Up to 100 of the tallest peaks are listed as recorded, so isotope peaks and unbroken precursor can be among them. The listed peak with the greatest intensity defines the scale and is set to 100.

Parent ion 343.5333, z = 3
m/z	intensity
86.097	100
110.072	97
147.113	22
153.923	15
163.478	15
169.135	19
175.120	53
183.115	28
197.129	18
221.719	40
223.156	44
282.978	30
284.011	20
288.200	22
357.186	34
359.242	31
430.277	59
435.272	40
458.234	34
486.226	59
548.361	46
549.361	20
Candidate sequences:
1. RAEEIAALR (almost certain)
Modifications: none; Elemental formula: C43H77N15O14; Bond coverage: 6 of 8; Protein: Small ribosomal subunit protein uS5 (rpsE, Q04ML9); Observed mass: 1027.578 Da; Residues the ladder does not order: R1-E3
Identified fragments:
175.120 → y1
288.200 → y2
359.242 → y3
430.277 → y4
357.186 → b3
486.226 → b4
458.234 → a4
86.097 → imm. L/I

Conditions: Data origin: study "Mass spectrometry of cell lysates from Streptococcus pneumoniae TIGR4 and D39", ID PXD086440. Species listed for the study: Streptococcus pneumoniae TIGR4 and Streptococcus pneumoniae D39. The sample: strain: D39; genotype: wild type; material: cell lysate; extract: size-exclusion fractions 4-5, >10 kDa, SDS-PAGE band. Peptides were produced with trypsin as the protease. The mass spectrometer was Q Exactive HF.